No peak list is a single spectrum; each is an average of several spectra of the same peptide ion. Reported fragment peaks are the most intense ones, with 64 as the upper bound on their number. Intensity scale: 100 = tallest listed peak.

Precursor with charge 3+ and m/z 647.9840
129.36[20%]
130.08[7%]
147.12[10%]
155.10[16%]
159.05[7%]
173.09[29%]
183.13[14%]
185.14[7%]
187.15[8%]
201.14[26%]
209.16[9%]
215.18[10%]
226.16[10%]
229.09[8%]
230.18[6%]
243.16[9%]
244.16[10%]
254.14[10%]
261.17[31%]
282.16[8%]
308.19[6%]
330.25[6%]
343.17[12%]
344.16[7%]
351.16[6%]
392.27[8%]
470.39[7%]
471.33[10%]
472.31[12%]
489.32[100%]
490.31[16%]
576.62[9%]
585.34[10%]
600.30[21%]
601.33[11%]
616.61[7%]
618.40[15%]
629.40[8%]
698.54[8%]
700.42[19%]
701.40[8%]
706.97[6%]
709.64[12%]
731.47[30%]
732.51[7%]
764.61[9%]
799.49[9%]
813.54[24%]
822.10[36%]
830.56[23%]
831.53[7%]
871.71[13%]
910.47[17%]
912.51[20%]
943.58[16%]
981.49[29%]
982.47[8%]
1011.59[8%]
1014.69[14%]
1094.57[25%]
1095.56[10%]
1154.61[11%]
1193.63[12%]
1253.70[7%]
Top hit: EAVDDFNHALVLEPMNK
Confidence: 99%
Modifications: none | Molecular formula: C85H132N22O28S | Calculated monoisotopic mass: 1940.9302 Da | Intensity explained: 65% | Backbone bonds with an ion: 14 of 16 | Stretches of unproven order: E1-A2, F6-N7
Interpreted peaks: y4 = 489.32, y14^2 = 822.10, y2 = 261.17, y6 = 731.47, b9-H2O = 981.49, a2 = 173.09, b2 = 201.14, b10-H2O = 1094.57, y7 = 830.56, y5-H2O = 600.30, b8-H2O = 910.47, y4 iso1 = 490.31, y8 = 943.58, y5 = 618.40, b2-H2O = 183.13, y9 = 1014.69, y15^2 = 871.71, b11-H2O = 1193.63, y8^2 or y4-NH3 = 472.31, y2-NH3 = 244.16, y4-H2O = 471.33, b10-H2O iso1 = 1095.56, y1 = 147.12, y13^2 = 764.61, y2-H2O = 243.16, y10^2 = 576.62, b9-H2O iso1 = 982.47, y3 = 392.27, b3-H2O = 282.16, y6 iso1 = 732.51, y7 iso1 = 831.53, y1-NH3 = 130.08, y12^2 = 706.97

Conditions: The sample derives from Zea mays. Precursor fragmentation: HCD. Low-resolution MS/MS; allow 0.5 m/z on fragment masses.